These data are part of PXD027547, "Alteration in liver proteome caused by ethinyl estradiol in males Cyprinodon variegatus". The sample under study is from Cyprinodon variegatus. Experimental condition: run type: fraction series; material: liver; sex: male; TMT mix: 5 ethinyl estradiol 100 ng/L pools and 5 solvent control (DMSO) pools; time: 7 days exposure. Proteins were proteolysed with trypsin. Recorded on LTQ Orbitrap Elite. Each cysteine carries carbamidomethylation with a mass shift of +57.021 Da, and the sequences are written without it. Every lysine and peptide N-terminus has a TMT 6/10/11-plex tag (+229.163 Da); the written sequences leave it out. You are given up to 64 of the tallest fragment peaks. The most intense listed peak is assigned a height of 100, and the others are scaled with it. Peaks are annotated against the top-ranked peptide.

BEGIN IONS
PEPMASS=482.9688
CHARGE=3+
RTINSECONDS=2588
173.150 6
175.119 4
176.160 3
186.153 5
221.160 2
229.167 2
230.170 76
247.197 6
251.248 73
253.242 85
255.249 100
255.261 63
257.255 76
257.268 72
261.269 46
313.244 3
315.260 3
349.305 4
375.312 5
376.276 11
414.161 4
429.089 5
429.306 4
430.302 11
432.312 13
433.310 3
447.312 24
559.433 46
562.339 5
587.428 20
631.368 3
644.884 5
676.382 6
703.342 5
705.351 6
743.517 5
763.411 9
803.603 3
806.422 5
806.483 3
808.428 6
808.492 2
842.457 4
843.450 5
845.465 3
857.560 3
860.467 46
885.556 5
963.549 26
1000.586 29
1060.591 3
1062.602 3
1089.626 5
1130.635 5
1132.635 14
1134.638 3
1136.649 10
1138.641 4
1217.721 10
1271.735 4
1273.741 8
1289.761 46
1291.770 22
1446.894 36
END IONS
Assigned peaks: 230.170: whole tag, 860.467: y6, 559.433: a1, 1446.894: precursor, 1000.586: b5, 447.312: y2, 587.428: b1, 376.276: y1, 763.411: y5, 676.382: y4, 562.339: y3, 743.517: a3, 885.556: b4, 842.457: y6-18, 857.560: a4
Suggested sequence: KPSNDAK
Estimated confidence: 99%
Modifications: only the fixed ones
Elemental formula: C55[13C]12H114N13[15N]3O18
Error: +2.4 ppm
Explained intensity: 29%
Bonds covered: 6 of 6
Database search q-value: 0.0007
Species: Cyprinodon variegatus